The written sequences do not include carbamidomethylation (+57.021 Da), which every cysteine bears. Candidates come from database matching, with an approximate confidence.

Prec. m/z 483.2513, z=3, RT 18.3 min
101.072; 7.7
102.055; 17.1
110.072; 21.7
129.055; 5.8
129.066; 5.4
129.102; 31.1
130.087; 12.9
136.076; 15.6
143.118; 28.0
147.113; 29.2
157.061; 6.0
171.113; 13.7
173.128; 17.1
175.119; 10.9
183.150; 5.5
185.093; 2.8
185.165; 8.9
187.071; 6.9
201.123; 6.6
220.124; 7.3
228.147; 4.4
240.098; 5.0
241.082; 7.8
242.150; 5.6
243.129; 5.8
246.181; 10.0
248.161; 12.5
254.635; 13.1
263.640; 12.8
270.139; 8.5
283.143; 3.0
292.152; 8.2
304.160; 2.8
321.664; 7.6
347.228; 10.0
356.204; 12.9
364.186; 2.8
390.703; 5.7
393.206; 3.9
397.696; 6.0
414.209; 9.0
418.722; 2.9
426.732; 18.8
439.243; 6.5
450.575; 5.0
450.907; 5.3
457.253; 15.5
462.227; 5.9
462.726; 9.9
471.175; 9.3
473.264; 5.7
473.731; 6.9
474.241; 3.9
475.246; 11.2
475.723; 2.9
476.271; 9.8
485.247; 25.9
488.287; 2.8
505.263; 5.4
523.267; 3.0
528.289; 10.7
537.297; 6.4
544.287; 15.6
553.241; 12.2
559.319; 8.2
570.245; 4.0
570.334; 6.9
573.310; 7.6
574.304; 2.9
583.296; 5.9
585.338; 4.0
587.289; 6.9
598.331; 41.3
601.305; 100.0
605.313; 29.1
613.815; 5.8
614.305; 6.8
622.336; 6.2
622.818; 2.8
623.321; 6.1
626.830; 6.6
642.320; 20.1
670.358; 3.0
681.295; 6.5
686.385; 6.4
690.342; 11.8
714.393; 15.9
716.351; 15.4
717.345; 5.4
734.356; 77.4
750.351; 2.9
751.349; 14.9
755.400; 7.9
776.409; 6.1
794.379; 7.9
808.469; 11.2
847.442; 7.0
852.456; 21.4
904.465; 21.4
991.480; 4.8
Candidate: RAQTSGIEEETVK (0.99)
Monoisotopic mass: 1446.7314 Da
Intensity explained: 45%
From protein: Protein AF-10 (MLLT10, P55197)
Location: 452-464
Species: Homo sapiens
Neutral mass: 1446.732 Da
Identified fragments: 601.31 (b6), 734.36 (y6), 129.10 (y1-H2O), 147.11 (y1), 605.31 (y5), 904.47 (y8), 642.32 (b12-H2O++), 102.06 (imm(E)), 714.39 (b7), 544.29 (b5), 457.25 (b4), 716.35 (y6-H2O), 356.20 (b3), 130.09 (y1-NH3), 263.64 (b5-H2O++), 246.18 (y2), 347.23 (y3), 476.27 (y4), 292.15 (b6-H2O++), 101.07 (imm(Q)), 573.31 (a6), 220.12 (b4-H2O++), 847.44 (y7), 439.24 (b4-H2O), 583.30 (b6-H2O), 991.48 (y9), 228.15 (b2)

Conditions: Derived from Homo sapiens. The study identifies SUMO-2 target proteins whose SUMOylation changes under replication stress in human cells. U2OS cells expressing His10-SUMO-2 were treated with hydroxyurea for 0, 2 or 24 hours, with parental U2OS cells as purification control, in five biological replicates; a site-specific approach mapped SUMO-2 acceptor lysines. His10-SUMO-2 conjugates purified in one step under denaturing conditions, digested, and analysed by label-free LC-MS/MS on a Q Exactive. Conditions of this sample: strain: U2OS; extract: His10-SUMO-2 conjugate purification (denaturing). The proteins underwent trypsin digestion. The data were collected using HCD fragmentation.